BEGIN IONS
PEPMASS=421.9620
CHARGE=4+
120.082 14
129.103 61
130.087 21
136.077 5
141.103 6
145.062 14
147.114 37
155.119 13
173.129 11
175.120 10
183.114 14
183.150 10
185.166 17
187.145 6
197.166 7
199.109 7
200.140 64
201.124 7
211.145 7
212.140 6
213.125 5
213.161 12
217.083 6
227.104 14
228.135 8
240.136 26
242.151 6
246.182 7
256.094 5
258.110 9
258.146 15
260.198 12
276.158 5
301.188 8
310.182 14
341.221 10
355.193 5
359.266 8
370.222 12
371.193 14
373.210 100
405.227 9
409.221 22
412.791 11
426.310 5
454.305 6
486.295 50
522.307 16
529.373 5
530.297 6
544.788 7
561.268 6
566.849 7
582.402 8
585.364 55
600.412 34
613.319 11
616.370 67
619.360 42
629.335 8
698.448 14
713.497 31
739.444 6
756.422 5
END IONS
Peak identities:
175.120 → y1
409.221 → y3
522.307 → y4
619.360 → y5
310.182 → y5²⁺
756.422 → y6
544.788 → y9²⁺
613.319 → y10²⁺
145.062 → b2
120.082 → immonium F
Rank 1: SGSEVHGFQHPLFSR (highly likely, 90%)
Elemental formula: C75H109N23O22; Precursor error: +4.2 ppm; Intensity explained: 15%; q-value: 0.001; Measured neutral mass: 1683.819 Da

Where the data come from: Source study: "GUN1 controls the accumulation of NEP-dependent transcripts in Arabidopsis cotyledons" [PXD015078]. Origin (species): Arabidopsis thaliana. Sample conditions: strain: Col-0; genotype: wild type; material: seedlings (cotyledons); treatment: lincomycin; time: 6 days after sowing; extract: soluble protein fraction. Proteins were cut into peptides with trypsin. Instrument used: Q Exactive.